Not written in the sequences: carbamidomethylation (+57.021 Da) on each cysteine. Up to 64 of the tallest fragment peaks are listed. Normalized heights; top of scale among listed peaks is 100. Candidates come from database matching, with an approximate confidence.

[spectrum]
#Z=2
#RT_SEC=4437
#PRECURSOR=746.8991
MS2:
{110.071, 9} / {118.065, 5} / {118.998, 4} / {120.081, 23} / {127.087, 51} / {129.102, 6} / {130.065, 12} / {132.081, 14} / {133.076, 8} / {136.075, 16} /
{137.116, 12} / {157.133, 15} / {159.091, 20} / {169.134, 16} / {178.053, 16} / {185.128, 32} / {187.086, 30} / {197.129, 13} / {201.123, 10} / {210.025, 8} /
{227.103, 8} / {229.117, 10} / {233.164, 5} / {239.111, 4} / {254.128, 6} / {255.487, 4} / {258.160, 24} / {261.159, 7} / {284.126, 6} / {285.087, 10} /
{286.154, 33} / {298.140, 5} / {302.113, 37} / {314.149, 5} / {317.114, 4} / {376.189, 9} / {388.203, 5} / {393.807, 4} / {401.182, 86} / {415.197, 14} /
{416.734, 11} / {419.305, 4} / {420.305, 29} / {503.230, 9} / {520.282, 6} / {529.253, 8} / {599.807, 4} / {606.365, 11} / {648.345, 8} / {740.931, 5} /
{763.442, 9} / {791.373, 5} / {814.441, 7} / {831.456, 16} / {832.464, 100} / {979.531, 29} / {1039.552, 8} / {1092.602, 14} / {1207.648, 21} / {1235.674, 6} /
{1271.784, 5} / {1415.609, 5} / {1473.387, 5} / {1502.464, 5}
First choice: VWDLFPEADK[+8.0142]VR[+10.0083] (confident)
Mods: a heavy SILAC label on K10 and a heavy SILAC label on R12
Precursor error: -0.3 ppm
Explained intensity: 58%
Backbone bonds with an ion: 7 of 11
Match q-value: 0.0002
Neutral mass: 1491.784 Da
Residues whose order the peaks leave open: V1-W2, P6-E7, A8-D9, K10-V11
Ion assignments: imm. F 120.081, imm. W 159.091, y1 185.128, DL-CO internal 201.123, PE internal 227.103, DL internal 229.117, LF-CO internal 233.164, a2 258.160, LF internal 261.159, b2 286.154, PEA internal 298.140, WD internal 302.113, DLF internal 376.189, b3 401.182, WDL internal 415.197, y7^2+ 416.734, y3 420.305, y5 606.365, PEADK[+8.0142]V internal 648.345, y7 832.464, y8 979.531, y9 1092.602, y10 1207.648

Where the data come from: Sample origin: Homo sapiens. Recorded for this sample: strain: HEK293; material: cells; extract: streptavidin pulldown; silac mix: light naive cells vs heavy SBP-tagged eIF4A1-expressing cells. Proteolytic enzyme: trypsin. Instrument used: Q Exactive.